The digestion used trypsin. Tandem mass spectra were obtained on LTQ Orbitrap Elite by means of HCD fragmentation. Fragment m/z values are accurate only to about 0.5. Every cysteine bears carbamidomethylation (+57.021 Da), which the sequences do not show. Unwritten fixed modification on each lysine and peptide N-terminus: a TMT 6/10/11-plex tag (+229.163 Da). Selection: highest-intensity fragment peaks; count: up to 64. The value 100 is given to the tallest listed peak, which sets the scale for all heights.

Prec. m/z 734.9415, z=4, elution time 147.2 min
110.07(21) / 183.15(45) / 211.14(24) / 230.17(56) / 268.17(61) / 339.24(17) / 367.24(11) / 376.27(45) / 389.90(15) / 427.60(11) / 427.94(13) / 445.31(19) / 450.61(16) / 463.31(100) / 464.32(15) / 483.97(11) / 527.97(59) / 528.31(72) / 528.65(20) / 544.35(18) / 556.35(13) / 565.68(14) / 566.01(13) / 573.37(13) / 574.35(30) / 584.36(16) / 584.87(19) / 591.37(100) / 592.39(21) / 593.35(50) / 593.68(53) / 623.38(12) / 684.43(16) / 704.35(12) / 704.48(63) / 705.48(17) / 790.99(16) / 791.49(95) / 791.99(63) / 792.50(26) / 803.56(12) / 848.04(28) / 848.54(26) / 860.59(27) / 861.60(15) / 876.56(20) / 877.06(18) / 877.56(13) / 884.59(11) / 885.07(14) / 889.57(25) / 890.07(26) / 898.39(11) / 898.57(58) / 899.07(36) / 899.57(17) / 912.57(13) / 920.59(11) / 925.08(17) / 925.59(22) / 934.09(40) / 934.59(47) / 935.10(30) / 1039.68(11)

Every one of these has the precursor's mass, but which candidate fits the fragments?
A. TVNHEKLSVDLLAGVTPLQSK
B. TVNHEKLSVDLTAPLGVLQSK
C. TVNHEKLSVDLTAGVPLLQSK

B (TVNHEKLSVDLTAPLGVLQSK).

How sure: confident, 99%
Ions assigned:
376.27: y1+
463.31: y2+
591.37: y3+
704.48: y4+
803.56: y5+
860.59: y6+
544.35: b3+
584.36: b6++
684.43: b8++
791.49: b10++
528.31: b10+++
848.04: b11++
566.01: b11+++
898.57: b12++
934.09: b13++
445.31: y2-H2O+
573.37: y3-H2O+
574.35: y3-NH3+
876.56: y15-H2O++
889.57: b12-H2O++
925.08: b13-H2O++
110.07: imm. H
464.32: y2+ isotope
592.39: y3+ isotope
705.48: y4+ isotope
861.60: y6+ isotope